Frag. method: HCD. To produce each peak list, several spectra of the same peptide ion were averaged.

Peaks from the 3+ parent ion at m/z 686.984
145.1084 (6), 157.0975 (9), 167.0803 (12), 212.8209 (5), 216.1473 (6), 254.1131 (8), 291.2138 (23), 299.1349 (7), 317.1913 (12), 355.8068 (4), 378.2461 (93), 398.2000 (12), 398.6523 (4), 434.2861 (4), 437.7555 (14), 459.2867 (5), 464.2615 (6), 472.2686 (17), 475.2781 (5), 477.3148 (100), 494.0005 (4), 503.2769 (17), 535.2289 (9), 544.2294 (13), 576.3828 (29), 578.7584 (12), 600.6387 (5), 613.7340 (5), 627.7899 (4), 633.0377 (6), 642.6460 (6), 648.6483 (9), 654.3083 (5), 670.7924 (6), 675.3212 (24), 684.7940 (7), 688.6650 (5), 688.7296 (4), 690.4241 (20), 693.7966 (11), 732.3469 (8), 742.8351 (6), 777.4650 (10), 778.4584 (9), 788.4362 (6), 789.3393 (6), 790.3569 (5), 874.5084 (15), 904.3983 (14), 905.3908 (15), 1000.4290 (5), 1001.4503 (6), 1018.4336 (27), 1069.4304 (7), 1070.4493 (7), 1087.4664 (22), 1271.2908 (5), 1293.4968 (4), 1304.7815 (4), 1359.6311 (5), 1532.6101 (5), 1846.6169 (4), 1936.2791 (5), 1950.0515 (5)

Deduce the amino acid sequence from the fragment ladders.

Taking the precursor at m/z 686.984 with its charge of 3+, we get a neutral mass of 2057.930 Da.

Take water plus a proton (19.018) as the start and read the y series from the C-terminus:
y1 291.2138: +272.1960 = K(+144.10)
y2 378.2461: +87.0323 = S
y3 477.3148: +99.0687 = V
y4 576.3828: +99.0680 = V
y5 690.4241: +114.0413 = N
y6 777.4650: +87.0409 = S
y7 874.5084: +97.0434 = P
How far from the last y ion to MH+? 1184.43 = residues not identified by this step

b ladder, read from the N-terminal end, beginning with a proton (1.007):
b1 216.1473: +215.1400 = A with the terminal +144.10
b2 317.1913: +101.0440 = T
b3 503.2769: +186.0856 = W
b5 675.3212: +172.0443 = possibly D + G (order not shown)
b6 732.3469: +57.0257 = G
b8 904.3983: +172.0514 = possibly D + G (order not shown)
b9 1018.4336: +114.0353 = N

From b 1018.4336, y 874.5084 and the neutral mass: 167.00 = S(+79.97)

Putting the steps together: [iTRAQ4plex]-ATW<gap 172.0443>G<gap 172.0514>NS[Phospho]PSNVVSK[iTRAQ4plex]. This is not a full sequence.

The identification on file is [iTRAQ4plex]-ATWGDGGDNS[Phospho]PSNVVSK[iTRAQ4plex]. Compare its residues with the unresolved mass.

GD accounts for the 172.0443 gap (calc. 172.048).
GD accounts for the 172.0514 gap (calc. 172.048).
Its calculated mass is 2057.930 Da, and the precursor gives 2057.930.

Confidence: 99%
Marked peaks:
cleaved tag: 145.1084
b1: 216.1473
y1: 291.2138
int(PSN): 299.1349
b2: 317.1913
y2: 378.2461
int(PSNV): 398.2000
y7++: 437.7555
y8-H3PO4++: 472.2686
a3: 475.2781
y3: 477.3148
b3: 503.2769
y4: 576.3828
precursor-H3PO4+++: 654.3083
b5: 675.3212
y5: 690.4241
b6: 732.3469
y6: 777.4650
y6 iso1: 778.4584
y7: 874.5084
b8: 904.3983
b8 iso1: 905.3908
b9-H2O: 1000.4290
b9: 1018.4336
b10-H3PO4: 1087.4664